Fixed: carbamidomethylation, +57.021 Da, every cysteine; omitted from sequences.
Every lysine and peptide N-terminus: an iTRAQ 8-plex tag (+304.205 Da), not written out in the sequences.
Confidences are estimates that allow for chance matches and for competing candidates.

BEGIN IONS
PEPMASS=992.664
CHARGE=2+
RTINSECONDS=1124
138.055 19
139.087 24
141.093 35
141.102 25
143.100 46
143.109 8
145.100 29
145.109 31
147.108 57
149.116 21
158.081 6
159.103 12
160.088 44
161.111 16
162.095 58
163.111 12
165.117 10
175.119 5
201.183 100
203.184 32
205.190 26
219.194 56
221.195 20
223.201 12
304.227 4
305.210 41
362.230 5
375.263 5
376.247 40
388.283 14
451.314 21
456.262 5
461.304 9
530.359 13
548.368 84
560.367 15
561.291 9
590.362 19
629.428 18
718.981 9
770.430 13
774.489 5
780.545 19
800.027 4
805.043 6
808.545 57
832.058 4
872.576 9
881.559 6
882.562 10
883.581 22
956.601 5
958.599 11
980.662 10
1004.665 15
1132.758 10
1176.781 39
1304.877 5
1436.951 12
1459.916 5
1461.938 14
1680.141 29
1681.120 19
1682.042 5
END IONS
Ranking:
#1 AKPVKPK, 0.98
Formula: C64[13C]28H162N22[15N]4O20 | Calculated monoisotopic mass: 1983.3279 Da | Matched intensity: 27% | Backbone bonds with an ion: 5 of 6 | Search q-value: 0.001 | Source protein: Histone H1.0 (H1-0, P07305) | Location: 176-182 | Order not shown by the fragments: P3-V4
Marked peaks: 548.368 y2, 808.545 b2, 305.210 intact tag, 376.247 b1, 1176.781 y5, 451.314 y1, 780.545 a2, 1004.665 b4, 530.359 y2-18, 1436.951 b5, 980.662 y3, 718.981 b5(2+), 805.043 y6(2+)

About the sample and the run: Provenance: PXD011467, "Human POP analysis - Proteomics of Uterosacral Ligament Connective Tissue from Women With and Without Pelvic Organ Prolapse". Organism: Homo sapiens. Experimental condition: material: uterosacral ligament connective tissue. The proteins had been digested by trypsin. Run on Q Exactive.